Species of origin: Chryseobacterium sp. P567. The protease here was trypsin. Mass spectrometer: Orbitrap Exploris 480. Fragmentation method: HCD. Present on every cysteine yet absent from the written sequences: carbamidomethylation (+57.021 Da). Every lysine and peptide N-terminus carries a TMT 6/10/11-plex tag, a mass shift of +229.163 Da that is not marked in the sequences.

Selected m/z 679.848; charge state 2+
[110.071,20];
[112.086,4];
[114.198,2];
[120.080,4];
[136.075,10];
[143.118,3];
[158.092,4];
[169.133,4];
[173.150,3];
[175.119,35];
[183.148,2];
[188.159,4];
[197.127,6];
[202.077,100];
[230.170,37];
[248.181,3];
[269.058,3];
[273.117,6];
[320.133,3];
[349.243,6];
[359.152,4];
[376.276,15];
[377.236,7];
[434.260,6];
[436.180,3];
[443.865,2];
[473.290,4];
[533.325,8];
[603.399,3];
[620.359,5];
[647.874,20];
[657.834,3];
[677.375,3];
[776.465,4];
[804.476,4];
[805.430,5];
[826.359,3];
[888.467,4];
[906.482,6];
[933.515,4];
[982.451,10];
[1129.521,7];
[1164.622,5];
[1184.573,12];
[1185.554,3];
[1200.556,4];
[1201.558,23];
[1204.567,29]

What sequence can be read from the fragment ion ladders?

For the precursor at m/z 679.848 in charge state 2+, the neutral mass is 1357.681 Da.

Reading the y ions from the C-terminus, with water plus a proton (19.018) as the start:
y1 175.119: +156.101 = R
y ion 826.359: +651.240 = an open gap
y ion 982.451: +156.092 = possibly R, or G + V
Interval from the last y ion to the full peptide (MH+): 376.24 = F with the terminal +229.16

The b ladder begins at 1.007 (a proton) and is read from the N-terminus:
b1 377.236: +376.229 = F with the terminal +229.16
b2 434.260: +57.024 = G
b3 533.325: +99.065 = V
b4 620.359: +87.034 = S
b5 677.375: +57.016 = G
b6 805.430: +128.055 = Q
b7 906.482: +101.052 = T
b9 1184.573: +278.091 = possibly D + Y, or F + M, or M + M(+15.99)
The gap from the last b ion to the whole peptide (MH+, less water) is 156.11, which corresponds to R

From these steps alone: FGVSGQT[278.091 Da]R.

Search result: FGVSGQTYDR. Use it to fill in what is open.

The gap of 278.091 is YD, calculated 278.090.
Peptide mass: 1357.683 Da (calculated).

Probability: 0.99
Matched peaks:
112.086 → immonium R-NH3
120.080 → immonium F
136.075 → immonium Y
158.092 → y1-NH3
175.119 → y1
230.170 → tag ion
273.117 → y2-NH3
349.243 → a1
377.236 → b1
434.260 → b2
436.180 → y3-NH3
533.325 → b3
620.359 → b4
677.375 → b5
805.430 → b6
826.359 → y7
888.467 → b7-H2O
906.482 → b7
982.451 → y9
1184.573 → b9